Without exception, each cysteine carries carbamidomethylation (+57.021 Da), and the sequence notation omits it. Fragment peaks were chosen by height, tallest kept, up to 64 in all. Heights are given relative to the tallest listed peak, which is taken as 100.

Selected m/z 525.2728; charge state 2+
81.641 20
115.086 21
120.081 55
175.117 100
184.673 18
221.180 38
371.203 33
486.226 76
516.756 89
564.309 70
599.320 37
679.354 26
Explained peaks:
175.117	y1 +R
564.309	y4 +IFE
679.354	y5 +D
371.203	b3 +RVD
486.226	b4 +D
599.320	b5 +I
516.756	prec-NH3++
120.081	imm. F
Possible identities:
1) RVDDIFER (confidence 99%)
Modifications: none; Chemical formula: C45H72N14O15; Intensity explained: 83%; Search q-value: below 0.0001; Protein: Adenylosuccinate lyase (purB, A0A0H2ZQC4); Protein positions: 420-427; Precursor neutral mass: 1048.531 Da

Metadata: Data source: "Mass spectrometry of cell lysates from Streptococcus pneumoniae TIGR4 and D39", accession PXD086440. Species listed for the study: Streptococcus pneumoniae TIGR4 and Streptococcus pneumoniae D39. Proteolytic enzyme: trypsin. Which instrument? Q Exactive HF.